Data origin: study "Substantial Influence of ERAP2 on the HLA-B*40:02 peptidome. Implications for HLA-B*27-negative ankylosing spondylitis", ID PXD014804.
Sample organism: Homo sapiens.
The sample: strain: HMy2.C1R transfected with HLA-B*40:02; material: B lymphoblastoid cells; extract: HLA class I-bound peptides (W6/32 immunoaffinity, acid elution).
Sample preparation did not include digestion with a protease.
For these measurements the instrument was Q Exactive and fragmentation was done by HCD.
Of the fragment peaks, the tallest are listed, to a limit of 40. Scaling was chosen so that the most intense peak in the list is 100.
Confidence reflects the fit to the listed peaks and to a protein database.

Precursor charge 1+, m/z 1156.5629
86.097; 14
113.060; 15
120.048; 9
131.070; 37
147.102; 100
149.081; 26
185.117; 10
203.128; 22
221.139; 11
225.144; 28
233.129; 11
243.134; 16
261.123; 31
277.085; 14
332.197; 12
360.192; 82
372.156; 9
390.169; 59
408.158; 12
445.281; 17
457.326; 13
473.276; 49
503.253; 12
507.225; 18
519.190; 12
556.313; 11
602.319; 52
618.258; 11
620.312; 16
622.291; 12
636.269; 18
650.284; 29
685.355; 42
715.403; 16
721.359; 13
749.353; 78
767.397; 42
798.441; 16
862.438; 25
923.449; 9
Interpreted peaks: 767.397 = y6, 243.134 = b2 +IE, 390.169 = b3 +M(ox), 650.284 = b5 +PY, 749.353 = b6 +V, 862.438 = b7 +I, 685.355 = b6-CH4SO, 798.441 = b7-CH4SO, 622.291 = a5, 721.359 = a6, 360.192 = internal-PYV, 408.158 = internal-M(ox)PY, 473.276 = internal-PYVI, 507.225 = internal-M(ox)PYV, 602.319 = internal-PYVIE, 86.097 = Imm-L/I
Candidate: IEM(ox)PYVIEF
Confidence: 99%
Modifications: oxidation on M3; Formula: C55H81N9O16S; Intensity explained: 54%; Backbone bonds with an ion: 5 of 8; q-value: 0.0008; Species: Homo sapiens; Residues whose order the peaks leave open: I1-E2, P4-Y5, E8-F9